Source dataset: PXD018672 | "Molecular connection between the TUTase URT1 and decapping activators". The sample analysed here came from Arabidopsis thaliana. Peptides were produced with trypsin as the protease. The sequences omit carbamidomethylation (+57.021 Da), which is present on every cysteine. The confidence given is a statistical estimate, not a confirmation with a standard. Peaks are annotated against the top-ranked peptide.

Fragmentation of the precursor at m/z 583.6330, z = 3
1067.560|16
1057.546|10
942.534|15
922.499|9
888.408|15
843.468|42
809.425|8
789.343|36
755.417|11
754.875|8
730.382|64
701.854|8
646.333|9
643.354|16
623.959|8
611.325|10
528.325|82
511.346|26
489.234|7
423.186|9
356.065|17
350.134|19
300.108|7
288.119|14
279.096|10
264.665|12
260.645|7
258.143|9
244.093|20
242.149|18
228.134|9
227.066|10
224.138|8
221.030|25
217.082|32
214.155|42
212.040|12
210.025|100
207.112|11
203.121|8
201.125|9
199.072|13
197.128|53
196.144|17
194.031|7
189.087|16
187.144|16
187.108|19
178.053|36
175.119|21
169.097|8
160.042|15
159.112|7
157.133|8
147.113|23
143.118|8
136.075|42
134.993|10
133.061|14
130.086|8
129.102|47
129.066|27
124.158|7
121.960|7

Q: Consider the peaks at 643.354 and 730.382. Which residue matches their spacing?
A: It works out to 87.028, which fits serine (S) (residue mass 87.032).

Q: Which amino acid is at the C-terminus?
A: R = arginine.

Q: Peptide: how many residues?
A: Residues: 15.

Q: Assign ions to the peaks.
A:
mz,ion
136.075,imm(Y)
175.119,y1
214.155,a2
224.138,b2-H2O
242.149,b2
264.665,y4++
288.119,int SEA
350.134,int AYD
528.325,y4
643.354,y5
646.333,y11++
701.854,y12-H2O++
730.382,y6
789.343,b7-H2O
843.468,y7
888.408,b8-H2O
942.534,y8
1057.546,y9

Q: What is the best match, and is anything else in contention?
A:
- QISEAYDVLSDPQKR: 0.99

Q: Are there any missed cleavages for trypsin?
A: No cut occurred after K14, so the count is 1.

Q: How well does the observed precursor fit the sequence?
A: We calculate m/z 583.6320, so the error is +1.8 ppm.

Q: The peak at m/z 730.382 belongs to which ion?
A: m/z 730.382 is identified as y6, representing the last 6 residues (SDPQKR), charge 1+.

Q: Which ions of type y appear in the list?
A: y1, y4, y5, y6, y7, y8, y9 and y11.